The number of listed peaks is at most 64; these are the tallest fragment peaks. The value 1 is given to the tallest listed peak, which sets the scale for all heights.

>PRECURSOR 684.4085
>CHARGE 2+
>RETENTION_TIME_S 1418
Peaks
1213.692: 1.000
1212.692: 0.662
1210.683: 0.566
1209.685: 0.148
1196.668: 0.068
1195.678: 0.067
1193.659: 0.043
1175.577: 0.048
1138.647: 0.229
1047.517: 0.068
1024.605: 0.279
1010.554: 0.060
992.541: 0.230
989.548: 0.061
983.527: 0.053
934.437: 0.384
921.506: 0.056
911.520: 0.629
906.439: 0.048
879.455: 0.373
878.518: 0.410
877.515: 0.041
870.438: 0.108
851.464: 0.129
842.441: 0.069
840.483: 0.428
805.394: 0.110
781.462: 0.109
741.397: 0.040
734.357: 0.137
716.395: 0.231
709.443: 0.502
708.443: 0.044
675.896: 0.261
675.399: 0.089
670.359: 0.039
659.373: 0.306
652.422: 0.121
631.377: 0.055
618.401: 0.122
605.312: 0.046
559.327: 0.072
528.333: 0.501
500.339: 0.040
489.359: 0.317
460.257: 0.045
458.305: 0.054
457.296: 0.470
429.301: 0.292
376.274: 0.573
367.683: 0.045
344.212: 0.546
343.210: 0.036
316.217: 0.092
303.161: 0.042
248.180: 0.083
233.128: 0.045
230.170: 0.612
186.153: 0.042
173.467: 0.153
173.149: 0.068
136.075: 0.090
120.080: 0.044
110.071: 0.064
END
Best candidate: [+229.1629]-NIAMGYIK[+229.1629] [99%]
Calculated mass: 1366.8048 Da
Explained intensity: 56%
Bond coverage: 7 of 7
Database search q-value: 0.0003
Protein match: Aminomethyltransferase (CTHT_0009890, G0S0G0)
Residues: 435-442
Organism: Chaetomium thermophilum
Neutral mass: 1366.802 Da
Order taken from the database: none
Assigned peaks:
mz,ion
136.075,Imm-Y
230.170,tag ion
316.217,a1
344.212,b1
376.274,y1
429.301,a2
457.296,b2
489.359,y2
500.339,a3
528.333,b3
631.377,a4
652.422,y3
659.373,b4
675.399,p-H2O^2+
675.896,p-NH3^2+
709.443,y4
716.395,b5
840.483,y5
851.464,a6
879.455,b6
911.520,y6
992.541,b7
1024.605,y7
Probable second peptide in the scan: [+229.1629]-EVM[+15.9949]EAEIQPYELK[+229.1629]/3 at m/z 685.03, with b3 605.312, y3 618.401, b4 734.357, y4 781.462, b5 805.394, y5 878.518, b6 934.437, b7 1047.517, b8 1175.577

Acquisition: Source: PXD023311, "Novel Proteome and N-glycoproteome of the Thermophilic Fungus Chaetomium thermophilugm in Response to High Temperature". This one is from Thermochaetoides thermophila. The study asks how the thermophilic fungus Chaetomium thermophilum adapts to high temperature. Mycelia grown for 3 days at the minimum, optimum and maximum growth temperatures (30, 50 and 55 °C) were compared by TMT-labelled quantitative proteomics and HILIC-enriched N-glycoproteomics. Sample details: strain: CGMCC 3.17990; material: mycelium; medium: CCM medium; time: 3 days growth; temperature: 30, 50 and 55 °C mixed in one TMT set; fraction: 7. Cleaved with trypsin. Fragment spectra were generated by HCD and measured on Q Exactive Plus.